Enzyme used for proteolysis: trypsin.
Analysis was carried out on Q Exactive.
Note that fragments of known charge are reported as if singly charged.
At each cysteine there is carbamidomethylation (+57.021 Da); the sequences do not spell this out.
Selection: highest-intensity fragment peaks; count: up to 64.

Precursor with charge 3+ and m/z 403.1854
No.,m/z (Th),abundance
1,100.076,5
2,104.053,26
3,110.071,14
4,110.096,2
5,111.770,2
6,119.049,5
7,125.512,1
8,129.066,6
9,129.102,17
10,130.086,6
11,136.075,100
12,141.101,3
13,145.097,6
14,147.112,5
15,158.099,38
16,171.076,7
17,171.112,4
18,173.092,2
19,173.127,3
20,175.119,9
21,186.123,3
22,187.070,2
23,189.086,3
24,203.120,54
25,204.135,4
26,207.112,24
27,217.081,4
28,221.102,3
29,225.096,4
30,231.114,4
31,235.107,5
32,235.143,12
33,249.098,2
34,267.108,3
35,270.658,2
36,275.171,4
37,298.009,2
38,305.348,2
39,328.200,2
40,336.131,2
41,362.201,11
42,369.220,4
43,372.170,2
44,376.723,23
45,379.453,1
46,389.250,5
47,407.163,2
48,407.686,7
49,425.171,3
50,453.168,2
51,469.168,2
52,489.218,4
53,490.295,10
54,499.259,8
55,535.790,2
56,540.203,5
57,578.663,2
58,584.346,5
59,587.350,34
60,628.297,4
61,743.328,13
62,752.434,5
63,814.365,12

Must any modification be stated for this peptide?
Nope.

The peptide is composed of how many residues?
Residues: 11.

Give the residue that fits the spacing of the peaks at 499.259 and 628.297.
With a residue mass of 129.043, glutamate (E) matches the gap of 129.038.

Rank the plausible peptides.
MVYADEHSAGK - 99%

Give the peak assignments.
m/z 147.112: y1
m/z 204.135: y2
m/z 275.171: y3
m/z 362.201: y4
m/z 499.259: y5
m/z 628.297: y6
m/z 743.328: y7
m/z 372.170: y7²⁺
m/z 814.365: y8
m/z 407.686: y8²⁺
m/z 489.218: y9²⁺
m/z 231.114: b2
m/z 129.102: y1-H2O
m/z 130.086: y1-NH3
m/z 186.123: y2-H2O
m/z 173.092: y4-NH3²⁺
m/z 203.120: a2
m/z 129.066: int AG
m/z 187.070: int AD
m/z 207.112: int YA-CO
m/z 225.096: int HS
m/z 235.107: int YA
m/z 249.098: int EH-H2O
m/z 267.108: int EH
m/z 453.168: int ADEH
m/z 469.168: int DEHS
m/z 104.053: immonium M
m/z 110.071: immonium H
m/z 136.075: immonium Y

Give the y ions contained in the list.
y1, y2, y3, y4, y5, y6, y7, y8 and y9.

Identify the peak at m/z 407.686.
The identity of the m/z 407.686 peak is y8²⁺: the last 8 residues (ADEHSAGK), charge 2+.

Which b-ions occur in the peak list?
b2.

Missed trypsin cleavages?
Missed cleavages: none.